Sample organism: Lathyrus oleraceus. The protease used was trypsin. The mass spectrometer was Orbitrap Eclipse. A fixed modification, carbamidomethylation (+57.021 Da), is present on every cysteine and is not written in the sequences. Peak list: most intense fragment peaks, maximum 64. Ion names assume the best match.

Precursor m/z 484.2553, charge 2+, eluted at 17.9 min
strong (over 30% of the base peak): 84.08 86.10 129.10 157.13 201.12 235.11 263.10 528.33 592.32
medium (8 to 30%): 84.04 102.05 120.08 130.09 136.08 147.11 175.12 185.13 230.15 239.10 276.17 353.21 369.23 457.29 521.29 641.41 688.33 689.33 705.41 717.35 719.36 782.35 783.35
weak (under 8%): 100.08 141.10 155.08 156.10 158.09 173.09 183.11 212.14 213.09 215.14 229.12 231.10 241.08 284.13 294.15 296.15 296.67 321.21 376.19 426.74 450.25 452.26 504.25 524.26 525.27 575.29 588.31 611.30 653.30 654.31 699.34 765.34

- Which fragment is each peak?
  175.12: y1 +R
450.25: y3 +M(+15.99)K
521.29: y4 +A
592.32: y5 +A
296.67: y5^2
705.41: y6 +I
353.21: y6^2
426.74: y7^2 +F
263.10: b2 +DF
376.19: b3 +I
158.09: y1-NH3
457.29: y4-CH4SO
528.33: y5-CH4SO
575.29: y5-NH3
641.41: y6-CH4SO
321.21: y6-CH4SO^2
235.11: a2
452.26: parent-CH4SO^2
84.08: immonium K-NH3
86.10: immonium L/I
120.08: immonium F

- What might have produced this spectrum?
  DFIAAM(+15.99)KR
Probability correct: 99%

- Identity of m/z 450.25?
  For m/z 450.25, the assignment is y3: the last 3 residues (MKR), charge 1+.

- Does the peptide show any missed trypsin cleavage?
  The sequence shows 1: after K7.

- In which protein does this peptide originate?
  Large ribosomal subunit protein uL4c (KIW84_046333, A0A9D4XMU7, Pisum sativum), residues 192 to 199.